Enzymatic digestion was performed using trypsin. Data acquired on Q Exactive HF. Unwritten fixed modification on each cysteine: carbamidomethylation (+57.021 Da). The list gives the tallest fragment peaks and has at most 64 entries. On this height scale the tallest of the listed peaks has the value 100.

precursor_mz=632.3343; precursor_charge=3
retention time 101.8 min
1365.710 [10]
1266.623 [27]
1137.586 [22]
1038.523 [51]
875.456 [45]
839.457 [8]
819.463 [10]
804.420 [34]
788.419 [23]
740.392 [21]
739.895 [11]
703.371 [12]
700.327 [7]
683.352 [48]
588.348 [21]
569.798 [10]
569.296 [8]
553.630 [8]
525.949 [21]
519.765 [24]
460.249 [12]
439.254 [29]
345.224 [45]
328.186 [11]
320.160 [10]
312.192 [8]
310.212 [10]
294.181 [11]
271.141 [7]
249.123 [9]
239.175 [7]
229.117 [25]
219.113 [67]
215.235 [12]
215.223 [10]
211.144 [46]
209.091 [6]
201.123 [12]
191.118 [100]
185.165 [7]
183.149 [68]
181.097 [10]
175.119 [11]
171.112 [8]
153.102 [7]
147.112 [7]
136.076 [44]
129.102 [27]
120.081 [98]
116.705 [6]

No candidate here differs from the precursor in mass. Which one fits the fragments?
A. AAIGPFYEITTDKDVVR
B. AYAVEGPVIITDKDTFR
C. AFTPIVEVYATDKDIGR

AFTPIVEVYATDKDIGR (C).

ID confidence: 99%
Peak assignments: 175.12 y1; 345.22 y3; 460.25 y4; 588.35 y5; 703.37 y6; 804.42 y7; 875.46 y8; 1038.52 y9; 519.77 y9++; 1137.59 y10; 569.30 y10++; 1266.62 y11; 1365.71 y12; 683.35 y12++; 739.90 y13++; 788.42 y14++; 525.95 y14+++; 219.11 b2; 320.16 b3; 740.39 b7-H2O; 839.46 b8-H2O; 191.12 a2; 171.11 internal IG; 183.15 internal PI-CO; 201.12 internal VE-CO; 211.14 internal PI; 229.12 internal VE; 249.12 internal FT; 294.18 internal TPI-H2O; 310.21 internal PIV; 312.19 internal TPI; 328.19 internal VEV; 439.25 internal PIVE; 120.08 imm. F; 136.08 imm. Y; 569.80 y10++ M+1